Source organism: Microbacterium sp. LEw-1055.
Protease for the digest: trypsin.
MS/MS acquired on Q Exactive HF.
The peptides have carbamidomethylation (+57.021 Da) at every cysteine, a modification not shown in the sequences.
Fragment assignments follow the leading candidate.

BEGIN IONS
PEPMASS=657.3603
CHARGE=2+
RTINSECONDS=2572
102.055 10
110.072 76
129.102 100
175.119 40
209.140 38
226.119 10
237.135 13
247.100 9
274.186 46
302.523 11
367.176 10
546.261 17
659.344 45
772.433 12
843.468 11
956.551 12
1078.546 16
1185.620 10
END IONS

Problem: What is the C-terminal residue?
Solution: Arginine (R)

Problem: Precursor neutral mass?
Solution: 1312.706 Da, which is the difference m/z − 1.00728 multiplied by 2.

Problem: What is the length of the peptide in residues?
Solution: A total of 12 residues.

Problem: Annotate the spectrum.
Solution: 102.06 [imm E]; 175.12 [y1]; 226.12 [b2-NH3]; 546.26 [y5]; 659.34 [y6]; 772.43 [y7]; 843.47 [y8]; 956.55 [y9]; 1185.62 [y11]

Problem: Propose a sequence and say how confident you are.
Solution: {"KNDLAILGENAR": "99%"}